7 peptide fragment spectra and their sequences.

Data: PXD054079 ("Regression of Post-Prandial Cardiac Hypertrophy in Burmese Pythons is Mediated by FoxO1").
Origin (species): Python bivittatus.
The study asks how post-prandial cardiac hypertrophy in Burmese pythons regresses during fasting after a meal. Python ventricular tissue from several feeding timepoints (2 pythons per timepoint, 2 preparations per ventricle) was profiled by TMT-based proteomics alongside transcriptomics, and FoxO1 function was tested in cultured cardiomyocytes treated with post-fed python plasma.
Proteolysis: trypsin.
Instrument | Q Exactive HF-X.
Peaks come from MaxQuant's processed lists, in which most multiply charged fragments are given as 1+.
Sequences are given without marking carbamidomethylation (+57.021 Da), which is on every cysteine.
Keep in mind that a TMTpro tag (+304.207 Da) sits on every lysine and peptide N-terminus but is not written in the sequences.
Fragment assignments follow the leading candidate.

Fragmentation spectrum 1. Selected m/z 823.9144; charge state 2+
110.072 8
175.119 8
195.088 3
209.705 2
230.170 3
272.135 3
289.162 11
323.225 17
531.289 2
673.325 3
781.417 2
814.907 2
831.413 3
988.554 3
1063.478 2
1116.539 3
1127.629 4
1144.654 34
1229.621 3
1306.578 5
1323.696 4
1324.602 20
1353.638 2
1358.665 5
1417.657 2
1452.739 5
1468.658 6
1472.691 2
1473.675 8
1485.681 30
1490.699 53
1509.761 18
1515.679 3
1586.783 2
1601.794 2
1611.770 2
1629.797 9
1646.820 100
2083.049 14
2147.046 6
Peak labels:
m/z 175.119: y1 +R
m/z 289.162: y2 +N
m/z 531.289: y4 +LE
m/z 831.413: y6 +WN
m/z 1116.539: b7
m/z 1229.621: b8 +L
m/z 1358.665: b9 +E
m/z 272.135: y2-NH3
m/z 814.907: p-H2O++
m/z 1646.820: p
m/z 110.072: imm(H)
Putative peptide: HGESTWNLENR
Conf.: very likely, 90%
Competing matches: none found
Backbone bonds with an ion: 5 of 10 | Protein match: Phosphoglycerate mutase (PGAM1, A0A9F2N4V8) | Residues: 12-22 | Species: Python bivittatus | Precursor neutral mass: 1645.814 Da | Stretches of unproven order: H1-T5, W6-N7

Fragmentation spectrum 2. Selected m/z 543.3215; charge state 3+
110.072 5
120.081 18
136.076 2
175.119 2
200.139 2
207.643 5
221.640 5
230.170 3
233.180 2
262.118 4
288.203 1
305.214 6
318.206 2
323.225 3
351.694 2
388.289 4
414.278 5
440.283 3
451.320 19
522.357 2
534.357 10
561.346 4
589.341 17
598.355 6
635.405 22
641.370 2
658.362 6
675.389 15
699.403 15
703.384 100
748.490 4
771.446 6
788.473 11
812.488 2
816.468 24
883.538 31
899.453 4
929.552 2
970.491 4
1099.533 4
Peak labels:
m/z 451.320: y1 +K
m/z 598.355: y2 +M[+15.9949]
m/z 699.403: y3 +T
m/z 812.488: y4 +I
m/z 221.640: b1++ +H
m/z 589.341: b2 +F
m/z 703.384: b3 +N
m/z 816.468: b4 +L
m/z 929.552: b5 +I
m/z 534.357: y2-CH4SO
m/z 635.405: y3-CH4SO
m/z 748.490: y4-CH4SO
m/z 414.278: a1
m/z 561.346: a2
m/z 675.389: a3
m/z 788.473: a4
m/z 262.118: int. FN
m/z 110.072: imm(H)
m/z 120.081: imm(F)
m/z 305.214: intact tag
Putative peptide: HFNLITM[+15.9949]K
Conf.: near certain, 99%
Competing matches: none found
Backbone bonds with an ion: 7 of 7 | Protein match: Glyoxylate reductase/hydroxypyruvate reductase (LOC103050057, A0A9F5ID62) | Residues: 77-84 | Species: Python bivittatus | Precursor neutral mass: 1626.943 Da | Stretches of unproven order: none

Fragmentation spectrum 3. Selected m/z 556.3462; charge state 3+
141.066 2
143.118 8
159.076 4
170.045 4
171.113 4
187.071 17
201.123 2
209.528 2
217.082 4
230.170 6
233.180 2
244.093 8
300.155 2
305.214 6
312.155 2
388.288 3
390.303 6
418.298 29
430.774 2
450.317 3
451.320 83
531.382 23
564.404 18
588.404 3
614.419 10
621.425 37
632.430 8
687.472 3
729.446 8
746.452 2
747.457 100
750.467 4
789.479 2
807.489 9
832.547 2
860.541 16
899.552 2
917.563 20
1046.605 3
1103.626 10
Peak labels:
m/z 451.320: y1 +K
m/z 564.404: y2 +L
m/z 621.425: y3 +G
m/z 750.467: y4 +E
m/z 807.489: y5 +G
m/z 418.298: b1 +I
m/z 531.382: b2 +I
m/z 632.430: b3 +T
m/z 747.457: b4 +D
m/z 860.541: b5 +L
m/z 917.563: b6 +G
m/z 1046.605: b7 +E
m/z 1103.626: b8 +G
m/z 789.479: y5-H2O
m/z 614.419: b3-H2O
m/z 729.446: b4-H2O
m/z 899.552: b6-H2O
m/z 390.303: a1
m/z 832.547: a5
m/z 143.118: int. LG-CO
m/z 159.076: int. GE-CO
m/z 171.113: int. LG
m/z 187.071: int. GE
m/z 217.082: int. TD
m/z 244.093: int. GEG
m/z 300.155: int. LGE
m/z 305.214: intact tag
Putative peptide: IITDLGEGLK
Conf.: near certain, 99%
Competing matches: none found
Backbone bonds with an ion: 9 of 9 | Protein match: Dystrophin-like (LOC103062955, A0A9F5MVI1) | Residues: 1508-1517 | Species: Python bivittatus | Precursor neutral mass: 1666.017 Da | Stretches of unproven order: none

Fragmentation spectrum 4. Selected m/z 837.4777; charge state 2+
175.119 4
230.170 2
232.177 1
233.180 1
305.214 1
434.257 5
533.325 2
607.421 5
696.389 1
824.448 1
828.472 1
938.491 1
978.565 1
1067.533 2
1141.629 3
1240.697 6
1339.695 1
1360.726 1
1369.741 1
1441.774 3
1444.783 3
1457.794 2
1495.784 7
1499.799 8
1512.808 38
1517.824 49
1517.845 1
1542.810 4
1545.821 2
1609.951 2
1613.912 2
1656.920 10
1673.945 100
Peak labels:
m/z 175.119: y1 +R
m/z 607.421: y2 +K
m/z 978.565: y5 +QNE
m/z 1141.629: y6 +Y
m/z 1240.697: y7 +V
m/z 434.257: b1 +E
m/z 533.325: b2 +V
m/z 696.389: b3 +Y
m/z 824.448: b4 +Q
m/z 938.491: b5 +N
m/z 1067.533: b6 +E
m/z 828.472: p-H2O++
m/z 1673.945: p
m/z 305.214: intact tag
Putative peptide: EVYQNEKR
Conf.: very likely, 90%
Competing matches: none found
Backbone bonds with an ion: 7 of 7 | Protein match: NAD(P) transhydrogenase, mitochondrial (LOC103052898, A0A9F2NHG5) | Residues: 60-67 | Species: Python bivittatus | Precursor neutral mass: 1672.941 Da | Stretches of unproven order: none

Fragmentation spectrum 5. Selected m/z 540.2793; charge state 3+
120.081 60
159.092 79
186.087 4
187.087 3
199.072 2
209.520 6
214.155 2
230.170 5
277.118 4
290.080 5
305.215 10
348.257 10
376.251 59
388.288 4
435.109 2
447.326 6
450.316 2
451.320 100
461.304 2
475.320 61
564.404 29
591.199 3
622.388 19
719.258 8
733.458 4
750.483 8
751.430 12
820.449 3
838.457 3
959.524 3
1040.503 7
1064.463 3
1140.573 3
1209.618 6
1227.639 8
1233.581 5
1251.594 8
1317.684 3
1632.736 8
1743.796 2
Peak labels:
m/z 451.320: y1 +K
m/z 376.251: b1 +A
m/z 348.257: a1
m/z 305.215: intact tag
Putative peptide: ADQDSEAM[+15.9949]K
Conf.: very likely, 85%
Competing matches: anything else (long shot, 15%)
Backbone bonds with an ion: 2 of 8 | Protein match: Talin-1 isoform X1 (TLN1, A0A9F2WIY9) | Residues: 2462-2470 | Species: Python bivittatus | Precursor neutral mass: 1617.816 Da | Stretches of unproven order: D2-M8

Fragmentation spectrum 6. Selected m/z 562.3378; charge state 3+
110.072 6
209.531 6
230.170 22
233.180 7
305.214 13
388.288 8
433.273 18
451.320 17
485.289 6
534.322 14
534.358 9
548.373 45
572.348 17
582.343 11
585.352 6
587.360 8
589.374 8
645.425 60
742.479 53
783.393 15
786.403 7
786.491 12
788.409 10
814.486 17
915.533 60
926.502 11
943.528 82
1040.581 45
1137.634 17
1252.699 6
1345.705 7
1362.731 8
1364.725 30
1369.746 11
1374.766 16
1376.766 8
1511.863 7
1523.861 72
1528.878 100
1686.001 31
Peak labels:
m/z 451.320: y1 +K
m/z 548.373: y2 +P
m/z 645.425: y3 +P
m/z 742.479: y4 +P
m/z 589.374: b2 +RQ
m/z 814.486: b4 +PQ
m/z 943.528: b5 +E
m/z 1040.581: b6 +P
m/z 1137.634: b7 +P
m/z 572.348: b2-NH3
m/z 926.502: b5-NH3
m/z 786.491: a4
m/z 915.533: a5
m/z 305.214: intact tag
Putative peptide: RQPQEPPPK
Conf.: near certain, 98%
Competing matches: none found
Backbone bonds with an ion: 6 of 8 | Protein match: valine--tRNA ligase (VARS, A0A9F2R0Q3) | Residues: 223-231 | Species: Python bivittatus | Precursor neutral mass: 1683.992 Da | Stretches of unproven order: R1-Q2, P3-Q4

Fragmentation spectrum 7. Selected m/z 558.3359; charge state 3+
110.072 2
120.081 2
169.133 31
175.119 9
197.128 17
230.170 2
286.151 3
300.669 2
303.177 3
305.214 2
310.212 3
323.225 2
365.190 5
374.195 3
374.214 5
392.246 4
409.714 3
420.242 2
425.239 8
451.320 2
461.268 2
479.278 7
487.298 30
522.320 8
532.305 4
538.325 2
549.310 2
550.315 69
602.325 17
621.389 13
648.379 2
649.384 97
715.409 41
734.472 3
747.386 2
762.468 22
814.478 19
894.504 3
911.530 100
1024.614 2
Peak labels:
m/z 175.119: y1 +R
m/z 303.177: y2 +Q
m/z 374.214: y3 +A
m/z 487.298: y4 +L
m/z 602.325: y5 +D
m/z 715.409: y6 +L
m/z 814.478: y7 +V
m/z 911.530: y8 +P
m/z 1024.614: y9 +I
m/z 392.246: b1 +S
m/z 479.278: b2 +S
m/z 550.315: b3 +A
m/z 649.384: b4 +V
m/z 762.468: b5 +I
m/z 286.151: y2-NH3
m/z 894.504: y8-NH3
m/z 461.268: b2-H2O
m/z 532.305: b3-H2O
m/z 522.320: a3
m/z 621.389: a4
m/z 734.472: a5
m/z 169.133: int. PV-CO
m/z 197.128: int. PV
m/z 310.212: int. VIP
m/z 425.239: int. PVLD
m/z 538.325: int. PVLDL
m/z 305.214: intact tag
Putative peptide: SSAVIPVLDLAQR
Conf.: near certain, 99%
Competing matches: none found
Backbone bonds with an ion: 12 of 12 | Protein match: NADH dehydrogenase [ubiquinone] flavoprotein 2, mitochondrial isoform X1 (LOC103066080, A0A9F2WDI3) | Residues: 72-84 | Species: Python bivittatus | Precursor neutral mass: 1671.986 Da | Stretches of unproven order: none